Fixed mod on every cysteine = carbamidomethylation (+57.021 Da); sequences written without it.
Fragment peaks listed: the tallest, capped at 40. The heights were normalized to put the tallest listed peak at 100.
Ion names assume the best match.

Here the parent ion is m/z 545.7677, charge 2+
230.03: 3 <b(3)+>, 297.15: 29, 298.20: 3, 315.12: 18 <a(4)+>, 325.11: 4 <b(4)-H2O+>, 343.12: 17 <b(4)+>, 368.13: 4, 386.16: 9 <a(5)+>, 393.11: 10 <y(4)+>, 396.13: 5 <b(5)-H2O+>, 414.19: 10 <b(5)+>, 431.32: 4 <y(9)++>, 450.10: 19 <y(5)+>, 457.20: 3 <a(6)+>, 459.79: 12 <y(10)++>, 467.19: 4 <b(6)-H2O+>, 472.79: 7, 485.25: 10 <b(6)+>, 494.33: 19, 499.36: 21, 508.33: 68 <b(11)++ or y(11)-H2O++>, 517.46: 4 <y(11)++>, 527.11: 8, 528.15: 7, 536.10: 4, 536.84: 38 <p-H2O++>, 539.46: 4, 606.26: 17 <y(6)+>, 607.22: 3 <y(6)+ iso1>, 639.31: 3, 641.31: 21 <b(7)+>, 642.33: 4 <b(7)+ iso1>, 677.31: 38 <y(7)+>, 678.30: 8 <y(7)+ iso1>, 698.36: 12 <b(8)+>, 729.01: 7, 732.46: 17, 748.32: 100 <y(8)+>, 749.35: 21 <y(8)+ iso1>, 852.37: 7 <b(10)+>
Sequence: GDGIAARGPGYG
Reliability: very strong, 99%
Elemental formula: C46H71N15O16
Precursor mass error: +0.5 ppm
Cleavages seen: 9 of 11
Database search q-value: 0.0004
Observed mass: 1089.521 Da
Cleavage: one end was not made by the enzyme

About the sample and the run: The sample: run type: standard; material: synthetic tryptic peptide pool. The spectra come from Orbitrap Fusion ETD, and fragmentation was by CID. Fragment masses are of low resolution, good to about 0.5 m/z. No biological sample was used; the peptides were synthesised.